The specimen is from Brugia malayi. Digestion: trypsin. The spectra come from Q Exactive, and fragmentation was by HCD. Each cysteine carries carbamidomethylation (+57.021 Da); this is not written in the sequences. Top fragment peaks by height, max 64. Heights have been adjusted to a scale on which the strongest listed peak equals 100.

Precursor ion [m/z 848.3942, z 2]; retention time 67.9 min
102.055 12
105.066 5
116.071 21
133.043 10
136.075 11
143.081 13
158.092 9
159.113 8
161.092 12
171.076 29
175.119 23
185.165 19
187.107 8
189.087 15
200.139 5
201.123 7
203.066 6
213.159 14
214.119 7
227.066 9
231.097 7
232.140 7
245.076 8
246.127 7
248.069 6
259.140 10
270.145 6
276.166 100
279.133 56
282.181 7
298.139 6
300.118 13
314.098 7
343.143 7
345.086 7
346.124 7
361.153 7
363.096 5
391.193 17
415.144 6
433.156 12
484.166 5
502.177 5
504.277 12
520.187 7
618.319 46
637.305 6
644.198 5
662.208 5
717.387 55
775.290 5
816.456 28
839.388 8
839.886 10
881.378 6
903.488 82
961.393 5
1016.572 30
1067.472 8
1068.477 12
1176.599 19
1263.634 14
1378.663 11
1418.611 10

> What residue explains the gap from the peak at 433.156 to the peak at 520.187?
The residue mass of serine (S) is 87.032, which matches the gap of 87.031.

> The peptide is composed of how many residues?
It has 15 residues.

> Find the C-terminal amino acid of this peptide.
R = arginine.

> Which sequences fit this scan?
STEDSCLSVVNLDTR
Match confidence: very strong

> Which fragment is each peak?
ion	m/z
y1 +R	175.119
y2 +T	276.166
y3 +D	391.193
y4 +L	504.277
y5 +N	618.319
y6 +V	717.387
y7 +V	816.456
y8 +S	903.488
y9 +L	1016.572
y10 +C	1176.599
y11 +S	1263.634
y12 +D	1378.663
b2 +ST	189.087
b4 +ED	433.156
b5 +S	520.187
y1-NH3	158.092
y2-NH3	259.140
b2-H2O	171.076
b3-H2O	300.118
b4-H2O	415.144
b5-H2O	502.177
b6-H2O	662.208
b7-H2O	775.290
b9-H2O	961.393
a2	161.092
precursor-H2O(2+)	839.388
precursor-NH3(2+)	839.886
SV-CO internal	159.113
SV internal	187.107
LS internal	201.123
DS internal	203.066
VN internal	214.119
ED-H2O internal	227.066
TE internal	231.097
ED internal	245.076
SC internal	248.069
SCL-H2O internal	343.143
DSC-H2O internal	345.086
TED internal	346.124
SCL internal	361.153
DSC internal	363.096
immonium E	102.055
immonium C(cam)	133.043